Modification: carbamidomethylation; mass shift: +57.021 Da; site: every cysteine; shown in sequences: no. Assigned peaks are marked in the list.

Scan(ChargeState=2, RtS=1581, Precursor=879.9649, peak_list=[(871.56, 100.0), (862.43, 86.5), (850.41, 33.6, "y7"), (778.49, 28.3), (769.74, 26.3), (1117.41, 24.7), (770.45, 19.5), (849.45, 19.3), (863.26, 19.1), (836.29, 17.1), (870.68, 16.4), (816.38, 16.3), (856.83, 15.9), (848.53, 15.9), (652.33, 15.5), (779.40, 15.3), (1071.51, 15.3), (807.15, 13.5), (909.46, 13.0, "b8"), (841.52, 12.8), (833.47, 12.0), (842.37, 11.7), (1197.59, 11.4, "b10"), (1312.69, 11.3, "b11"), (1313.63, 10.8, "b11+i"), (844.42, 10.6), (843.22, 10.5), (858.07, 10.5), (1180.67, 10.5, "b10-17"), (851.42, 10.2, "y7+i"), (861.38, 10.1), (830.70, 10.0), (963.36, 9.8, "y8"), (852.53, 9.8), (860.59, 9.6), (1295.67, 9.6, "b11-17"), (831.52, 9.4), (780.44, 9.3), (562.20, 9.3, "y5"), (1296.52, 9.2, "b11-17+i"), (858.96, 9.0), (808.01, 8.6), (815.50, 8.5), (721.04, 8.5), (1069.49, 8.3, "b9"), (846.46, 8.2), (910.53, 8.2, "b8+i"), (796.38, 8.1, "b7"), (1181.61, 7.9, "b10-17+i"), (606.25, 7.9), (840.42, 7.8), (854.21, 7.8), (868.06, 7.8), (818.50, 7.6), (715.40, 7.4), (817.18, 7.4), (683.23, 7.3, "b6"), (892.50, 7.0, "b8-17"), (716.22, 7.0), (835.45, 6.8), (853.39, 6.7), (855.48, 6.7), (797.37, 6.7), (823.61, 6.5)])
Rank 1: QGIREVILCKDQDGK
Reliability: 0.99
PTMs: only the fixed ones | Molecular formula: C73H127N23O25S | Calculated mass: 1757.9094 Da | Precursor mass error: +3.3 ppm | Share of listed intensity explained: 20% | Bond coverage: 6 of 14 | Organism: Mus musculus | Observed mass: 1757.915 Da | Order not shown by the fragments: Q1-V6, Q12-K15

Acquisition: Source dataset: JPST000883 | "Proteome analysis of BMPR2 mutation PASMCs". This one is from Mus musculus. Recorded for this sample: material: pulmonary artery smooth muscle cells; genotype: BMPR2 mutant, PERK conditional knockout; treatment: hypoxia. Protease: trypsin. Mass spectrometer used: Orbitrap Fusion ETD. Fragments were measured at unit resolution, so match them within 0.5 m/z.